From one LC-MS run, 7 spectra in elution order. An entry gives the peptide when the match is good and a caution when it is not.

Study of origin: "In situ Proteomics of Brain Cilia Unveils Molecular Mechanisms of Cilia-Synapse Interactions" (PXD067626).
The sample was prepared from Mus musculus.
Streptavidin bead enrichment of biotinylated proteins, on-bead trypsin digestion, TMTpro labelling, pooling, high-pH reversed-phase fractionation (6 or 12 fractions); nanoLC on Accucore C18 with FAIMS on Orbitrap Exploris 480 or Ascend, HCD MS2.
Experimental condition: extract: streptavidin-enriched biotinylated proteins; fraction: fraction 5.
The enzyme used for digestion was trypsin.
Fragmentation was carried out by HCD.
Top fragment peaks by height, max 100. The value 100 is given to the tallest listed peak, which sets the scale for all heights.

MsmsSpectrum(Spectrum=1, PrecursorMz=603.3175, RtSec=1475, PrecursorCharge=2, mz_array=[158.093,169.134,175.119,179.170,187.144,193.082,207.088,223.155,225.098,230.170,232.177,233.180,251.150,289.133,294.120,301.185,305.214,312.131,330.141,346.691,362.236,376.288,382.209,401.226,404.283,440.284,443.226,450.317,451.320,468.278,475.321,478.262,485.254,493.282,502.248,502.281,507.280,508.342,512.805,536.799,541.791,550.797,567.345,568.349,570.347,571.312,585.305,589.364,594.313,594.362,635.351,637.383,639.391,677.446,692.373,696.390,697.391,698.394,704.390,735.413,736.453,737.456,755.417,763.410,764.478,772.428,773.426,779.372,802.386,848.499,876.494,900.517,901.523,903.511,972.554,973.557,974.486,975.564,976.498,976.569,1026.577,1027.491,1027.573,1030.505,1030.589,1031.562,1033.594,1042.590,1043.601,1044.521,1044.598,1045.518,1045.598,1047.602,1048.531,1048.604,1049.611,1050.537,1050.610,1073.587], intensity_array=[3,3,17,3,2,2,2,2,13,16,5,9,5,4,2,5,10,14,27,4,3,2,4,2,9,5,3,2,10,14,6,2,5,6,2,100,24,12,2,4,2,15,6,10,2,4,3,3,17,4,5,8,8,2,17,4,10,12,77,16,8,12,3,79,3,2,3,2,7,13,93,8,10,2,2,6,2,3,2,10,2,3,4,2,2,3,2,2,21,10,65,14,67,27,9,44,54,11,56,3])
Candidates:
  (tmtpro)-GLC(cam)GAIHSS (99%)
Fragment annotation: 193.082 [y2] | 330.141 [y3] | 443.226 [y4] | 362.236 [b1] | 475.321 [b2] | 635.351 [b3] | 692.373 [b4] | 763.410 [b5] | 876.494 [b6] | 507.280 [b7^2] | 550.797 [b8^2] | 312.131 [y3-H2O] | 541.791 [b8-H2O^2] | 735.413 [a5] | 848.499 [a6] | 594.313 [prec-H2O^2] | 305.214 [tag ion]

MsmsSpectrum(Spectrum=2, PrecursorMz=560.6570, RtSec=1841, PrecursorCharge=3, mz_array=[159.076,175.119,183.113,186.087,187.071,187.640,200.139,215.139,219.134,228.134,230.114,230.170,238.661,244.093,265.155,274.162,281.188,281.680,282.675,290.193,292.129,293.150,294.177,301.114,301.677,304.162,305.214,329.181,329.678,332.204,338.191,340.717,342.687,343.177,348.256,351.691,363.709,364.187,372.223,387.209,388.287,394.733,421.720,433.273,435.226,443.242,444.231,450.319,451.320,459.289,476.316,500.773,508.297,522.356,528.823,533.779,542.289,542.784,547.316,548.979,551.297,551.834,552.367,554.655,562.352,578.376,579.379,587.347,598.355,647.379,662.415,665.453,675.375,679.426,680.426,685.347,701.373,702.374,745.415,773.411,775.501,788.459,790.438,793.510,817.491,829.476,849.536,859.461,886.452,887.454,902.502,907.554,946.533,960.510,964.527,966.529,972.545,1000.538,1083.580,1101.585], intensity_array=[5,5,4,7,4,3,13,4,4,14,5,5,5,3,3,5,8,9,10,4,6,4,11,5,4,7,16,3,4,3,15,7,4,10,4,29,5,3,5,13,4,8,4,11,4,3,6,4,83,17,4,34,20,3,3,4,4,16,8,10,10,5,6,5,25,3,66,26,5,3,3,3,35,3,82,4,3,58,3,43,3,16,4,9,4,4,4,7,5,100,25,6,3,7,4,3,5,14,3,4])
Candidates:
  (tmtpro)-PGQDANLTQK(tmtpro) (99%)
Fragment annotation: 451.320 [y1] | 579.379 [y2] | 290.193 [y2^2] | 680.426 [y3] | 340.717 [y3^2] | 793.510 [y4] | 907.554 [y5] | 547.316 [y7^2] | 459.289 [b2] | 587.347 [b3] | 702.374 [b4] | 773.411 [b5] | 887.454 [b6] | 1000.538 [b7] | 1101.585 [b8] | 562.352 [y2-NH3] | 281.680 [y2-NH3^2] | 662.415 [y3-H2O] | 332.204 [y3-NH3^2] | 775.501 [y4-H2O] | 685.347 [b4-NH3] | 1083.580 [b8-H2O] | 745.415 [a5] | 859.461 [a6] | 972.545 [a7] | 554.655 [prec-H2O^3] | 159.076 [DA-CO internal] | 186.087 [GQ internal] | 187.071 [DA internal] | 200.139 [NL-CO internal] | 215.139 [LT internal] | 228.134 [NL internal] | 230.114 [TQ internal] | 244.093 [QD internal] | 301.114 [GQD internal] | 329.181 [NLT internal] | 305.214 [tag ion]

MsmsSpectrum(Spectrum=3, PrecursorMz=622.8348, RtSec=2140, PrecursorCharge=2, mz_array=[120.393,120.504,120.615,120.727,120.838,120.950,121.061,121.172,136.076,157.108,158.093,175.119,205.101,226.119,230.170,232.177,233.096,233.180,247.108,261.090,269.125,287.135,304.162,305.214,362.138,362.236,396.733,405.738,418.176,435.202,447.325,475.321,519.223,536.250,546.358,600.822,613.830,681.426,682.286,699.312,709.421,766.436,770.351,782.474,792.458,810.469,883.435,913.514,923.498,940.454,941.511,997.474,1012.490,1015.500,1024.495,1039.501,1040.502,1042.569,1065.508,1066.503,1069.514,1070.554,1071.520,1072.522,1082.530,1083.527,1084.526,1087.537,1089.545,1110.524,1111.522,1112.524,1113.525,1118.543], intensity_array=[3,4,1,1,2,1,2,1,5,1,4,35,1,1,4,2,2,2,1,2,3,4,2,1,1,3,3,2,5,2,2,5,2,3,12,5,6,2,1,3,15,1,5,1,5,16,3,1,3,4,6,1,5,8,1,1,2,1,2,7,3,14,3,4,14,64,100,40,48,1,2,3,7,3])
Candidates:
  (tmtpro)-GLAYTMER (99%)
Fragment annotation: 175.119 [y1] | 304.162 [y2] | 435.202 [y3] | 536.250 [y4] | 699.312 [y5] | 770.351 [y6] | 883.435 [y7] | 362.236 [b1] | 475.321 [b2] | 546.358 [b3] | 709.421 [b4] | 810.469 [b5] | 941.511 [b6] | 1070.554 [b7] | 157.108 [y1-H2O] | 158.093 [y1-NH3] | 287.135 [y2-NH3] | 418.176 [y3-NH3] | 519.223 [y4-NH3] | 682.286 [y5-NH3] | 792.458 [b5-H2O] | 923.498 [b6-H2O] | 447.325 [a2] | 681.426 [a4] | 782.474 [a5] | 913.514 [a6] | 613.830 [prec-H2O^2] | 362.138 [TME internal] | 136.076 [imm. Y] | 305.214 [tag ion]

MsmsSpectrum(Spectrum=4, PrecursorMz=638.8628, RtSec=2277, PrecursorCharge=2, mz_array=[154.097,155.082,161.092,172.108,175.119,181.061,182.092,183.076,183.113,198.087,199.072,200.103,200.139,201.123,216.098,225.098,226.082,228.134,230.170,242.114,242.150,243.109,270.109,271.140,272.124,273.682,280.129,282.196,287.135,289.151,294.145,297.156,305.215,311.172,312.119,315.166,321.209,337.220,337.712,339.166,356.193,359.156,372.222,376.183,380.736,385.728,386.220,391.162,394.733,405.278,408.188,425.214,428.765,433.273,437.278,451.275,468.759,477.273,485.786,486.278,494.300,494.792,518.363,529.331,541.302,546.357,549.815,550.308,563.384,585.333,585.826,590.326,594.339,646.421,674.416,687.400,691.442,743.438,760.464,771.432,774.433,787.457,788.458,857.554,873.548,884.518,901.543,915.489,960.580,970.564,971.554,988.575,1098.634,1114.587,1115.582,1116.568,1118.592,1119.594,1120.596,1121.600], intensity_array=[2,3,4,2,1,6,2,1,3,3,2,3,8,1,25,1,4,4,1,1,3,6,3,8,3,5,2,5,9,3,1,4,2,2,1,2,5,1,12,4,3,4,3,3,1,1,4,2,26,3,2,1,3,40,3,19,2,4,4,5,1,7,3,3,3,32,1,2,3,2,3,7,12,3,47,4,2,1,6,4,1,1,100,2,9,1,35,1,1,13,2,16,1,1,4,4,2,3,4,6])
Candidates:
  (tmtpro)-QLQNISQAA (99%)
Fragment annotation: 161.092 [y2] | 289.151 [y3] | 376.183 [y4] | 433.273 [b1] | 546.357 [b2] | 674.416 [b3] | 788.458 [b4] | 901.543 [b5] | 988.575 [b6] | 271.140 [y3-H2O] | 272.124 [y3-NH3] | 359.156 [y4-NH3] | 529.331 [b2-NH3] | 771.432 [b4-NH3] | 884.518 [b5-NH3] | 970.564 [b6-H2O] | 971.554 [b6-NH3] | 405.278 [a1] | 518.363 [a2] | 646.421 [a3] | 760.464 [a4] | 873.548 [a5] | 960.580 [a6] | 172.108 [QA-CO internal] | 183.113 [IS-H2O internal] | 198.087 [SQ-H2O internal] | 200.103 [QA internal] | 200.139 [NI-CO internal] | 201.123 [IS internal] | 216.098 [SQ internal] | 228.134 [NI internal] | 242.150 [LQ internal] | 243.109 [QN internal] | 287.135 [SQA internal] | 297.156 [NIS-H2O internal] | 315.166 [NIS internal] | 356.193 [LQN internal] | 305.215 [tag ion]

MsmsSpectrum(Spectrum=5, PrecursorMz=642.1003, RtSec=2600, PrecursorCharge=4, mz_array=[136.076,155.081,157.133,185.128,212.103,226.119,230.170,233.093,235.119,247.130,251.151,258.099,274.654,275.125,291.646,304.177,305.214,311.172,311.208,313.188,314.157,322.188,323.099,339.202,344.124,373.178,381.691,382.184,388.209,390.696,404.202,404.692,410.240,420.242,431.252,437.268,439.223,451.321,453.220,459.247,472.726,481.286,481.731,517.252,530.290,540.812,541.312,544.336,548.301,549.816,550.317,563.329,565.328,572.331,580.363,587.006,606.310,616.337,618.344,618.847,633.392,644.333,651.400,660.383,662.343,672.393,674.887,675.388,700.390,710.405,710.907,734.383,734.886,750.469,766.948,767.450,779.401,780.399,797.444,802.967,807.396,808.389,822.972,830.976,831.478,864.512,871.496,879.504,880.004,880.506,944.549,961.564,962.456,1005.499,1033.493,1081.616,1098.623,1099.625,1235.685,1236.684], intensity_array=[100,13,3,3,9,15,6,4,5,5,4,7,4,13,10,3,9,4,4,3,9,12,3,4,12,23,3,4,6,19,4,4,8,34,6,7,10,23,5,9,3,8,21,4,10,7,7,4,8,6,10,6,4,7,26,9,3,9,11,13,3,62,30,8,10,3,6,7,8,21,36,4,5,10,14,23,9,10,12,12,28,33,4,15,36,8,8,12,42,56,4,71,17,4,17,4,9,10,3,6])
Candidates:
  (tmtpro)-DQN(-nh3)YPGAIAIHHPNVAEK(tmtpro) (50%)
Fragment annotation: 451.321 [y1] | 580.363 [y2] | 651.400 [y3] | 750.469 [y4] | 864.512 [y5] | 961.564 [y6] | 481.286 [y6^2] | 1098.623 [y7] | 549.816 [y7^2] | 1235.685 [y8] | 618.344 [y8^2] | 674.887 [y9^2] | 710.405 [y10^2] | 766.948 [y11^2] | 830.976 [y13^2] | 879.504 [y14^2] | 420.242 [b1] | 548.301 [b2] | 962.456 [b6] | 1033.493 [b7] | 734.383 [b11^2] | 633.392 [y3-H2O] | 540.812 [y7-H2O^2] | 530.290 [b2-H2O] | 1005.499 [a7] | 155.081 [PG internal] | 157.133 [AI-CO internal] | 185.128 [AI internal] | 212.103 [PN internal] | 226.119 [PGA internal] | 235.119 [HP internal] | 247.130 [HH-CO internal] | 251.151 [IH internal] | 275.125 [HH internal] | 311.172 [PNV internal] | 313.188 [GAIA internal] | 322.188 [AIH internal] | 339.202 [PGAI internal] | 388.209 [IHH internal] | 410.240 [PGAIA internal] | 459.247 [AIHH internal] | 136.076 [imm. Y] | 305.214 [tag ion] | 541.312 [y7-H2O^2 iso1] | 618.847 [y8^2 iso1] | 675.388 [y9^2 iso1] | 710.907 [y10^2 iso1] | 734.886 [b11^2 iso1] | 767.450 [y11^2 iso1] | 1099.625 [y7 iso1]

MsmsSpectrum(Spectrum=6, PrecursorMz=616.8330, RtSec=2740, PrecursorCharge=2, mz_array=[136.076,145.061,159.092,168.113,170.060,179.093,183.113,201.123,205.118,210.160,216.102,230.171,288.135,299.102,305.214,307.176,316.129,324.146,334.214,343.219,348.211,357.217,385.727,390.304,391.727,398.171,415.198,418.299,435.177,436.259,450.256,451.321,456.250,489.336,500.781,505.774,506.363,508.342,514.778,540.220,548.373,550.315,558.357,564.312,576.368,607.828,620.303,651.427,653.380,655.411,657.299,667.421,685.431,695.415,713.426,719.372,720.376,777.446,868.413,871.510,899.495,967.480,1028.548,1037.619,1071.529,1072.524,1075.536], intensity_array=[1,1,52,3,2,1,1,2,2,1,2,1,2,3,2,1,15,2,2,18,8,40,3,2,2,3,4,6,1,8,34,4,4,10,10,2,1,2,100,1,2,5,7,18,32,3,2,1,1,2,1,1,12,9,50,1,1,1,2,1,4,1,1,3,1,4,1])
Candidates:
  (tmtpro)-LASHWEVS (99%)
Fragment annotation: 205.118 [y2] | 657.299 [y5] | 418.299 [b1] | 489.336 [b2] | 576.368 [b3] | 713.426 [b4] | 357.217 [b4^2] | 450.256 [b5^2] | 1028.548 [b6] | 514.778 [b6^2] | 564.312 [b7^2] | 558.357 [b3-H2O] | 695.415 [b4-H2O] | 348.211 [b4-H2O^2] | 505.774 [b6-H2O^2] | 390.304 [a1] | 548.373 [a3] | 685.431 [a4] | 607.828 [prec-H2O^2] | 288.135 [WE-CO internal] | 316.129 [WE internal] | 324.146 [HW internal] | 415.198 [WEV internal] | 540.220 [SHWE internal] | 159.092 [imm. W] | 305.214 [tag ion]

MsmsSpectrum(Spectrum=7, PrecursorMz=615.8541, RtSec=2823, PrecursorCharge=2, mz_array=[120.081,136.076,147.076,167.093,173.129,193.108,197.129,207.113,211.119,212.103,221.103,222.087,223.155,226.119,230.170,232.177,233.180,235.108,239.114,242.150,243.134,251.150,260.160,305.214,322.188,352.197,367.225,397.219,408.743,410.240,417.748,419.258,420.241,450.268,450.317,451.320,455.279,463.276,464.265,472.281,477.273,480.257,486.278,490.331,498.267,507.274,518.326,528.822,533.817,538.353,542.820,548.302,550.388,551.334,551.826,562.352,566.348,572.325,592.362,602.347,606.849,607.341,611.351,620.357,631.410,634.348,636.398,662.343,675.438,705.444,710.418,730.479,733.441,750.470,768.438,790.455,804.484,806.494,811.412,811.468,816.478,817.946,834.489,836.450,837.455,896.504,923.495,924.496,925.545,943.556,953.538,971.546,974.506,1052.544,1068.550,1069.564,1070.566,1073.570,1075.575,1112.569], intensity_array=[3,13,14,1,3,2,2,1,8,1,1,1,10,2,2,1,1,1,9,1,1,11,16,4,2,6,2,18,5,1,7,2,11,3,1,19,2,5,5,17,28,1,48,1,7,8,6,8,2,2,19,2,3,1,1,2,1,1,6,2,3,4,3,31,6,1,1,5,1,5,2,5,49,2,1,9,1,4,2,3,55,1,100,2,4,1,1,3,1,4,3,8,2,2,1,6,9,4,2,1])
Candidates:
  (tmtpro)-DSLLTHIQ (99%)
Fragment annotation: 147.076 [y1] | 260.160 [y2] | 397.219 [y3] | 498.267 [y4] | 611.351 [y5] | 811.468 [y7] | 420.241 [b1] | 507.274 [b2] | 620.357 [b3] | 733.441 [b4] | 834.489 [b5] | 971.546 [b6] | 486.278 [b6^2] | 542.820 [b7^2] | 242.150 [y2-H2O] | 243.134 [y2-NH3] | 480.257 [y4-H2O] | 602.347 [b3-H2O] | 816.478 [b5-H2O] | 953.538 [b6-H2O] | 477.273 [b6-H2O^2] | 533.817 [b7-H2O^2] | 592.362 [a3] | 705.444 [a4] | 806.494 [a5] | 943.556 [a6] | 606.849 [prec-H2O^2] | 607.341 [prec-NH3^2] | 211.119 [TH-CO internal] | 221.103 [TH-H2O internal] | 223.155 [HI-CO internal] | 239.114 [TH internal] | 251.150 [HI internal] | 352.197 [LTH internal] | 305.214 [tag ion]